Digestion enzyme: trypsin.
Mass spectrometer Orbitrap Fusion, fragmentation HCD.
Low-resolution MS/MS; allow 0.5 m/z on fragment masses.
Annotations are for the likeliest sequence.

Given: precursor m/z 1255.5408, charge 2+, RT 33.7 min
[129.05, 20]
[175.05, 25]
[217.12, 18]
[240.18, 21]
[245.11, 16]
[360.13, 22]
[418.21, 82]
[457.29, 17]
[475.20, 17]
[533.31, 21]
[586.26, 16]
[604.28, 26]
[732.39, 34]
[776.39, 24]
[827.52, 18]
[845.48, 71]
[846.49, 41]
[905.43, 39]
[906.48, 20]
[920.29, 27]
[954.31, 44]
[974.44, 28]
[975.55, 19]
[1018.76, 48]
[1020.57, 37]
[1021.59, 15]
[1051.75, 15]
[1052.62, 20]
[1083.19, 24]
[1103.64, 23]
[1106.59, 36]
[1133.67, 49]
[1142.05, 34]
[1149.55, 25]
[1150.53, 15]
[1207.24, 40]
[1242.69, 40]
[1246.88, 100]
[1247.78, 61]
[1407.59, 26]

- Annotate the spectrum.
  y1+ at 175.05; y4+ at 418.21; y5+ at 533.31; y7+ at 776.39; y8+ at 905.43; y9+ at 1020.57; y10+ at 1149.55; y12+ at 1407.59; y16++ at 954.31; y17++ at 1018.76; y18++ at 1083.19; y19++ at 1133.67; b2+ at 245.11; b4+ at 475.20; b5+ at 604.28; b6+ at 732.39; b7+ at 845.48; b8+ at 974.44; b9+ at 1103.64; b4-H2O+ at 457.29; b5-H2O+ at 586.26; b7-H2O+ at 827.52; a2+ at 217.12; precursor-H2O++ at 1246.88; b7+ iso1 at 846.49; y8+ iso1 at 906.48; b8+ iso1 at 975.55; y9+ iso1 at 1021.59; y10+ iso1 at 1150.53

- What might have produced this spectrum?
  MLTEEKIEEEEEDENEDSGVR (confidence 0.99)

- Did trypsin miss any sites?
  Uncut after K6; total 1.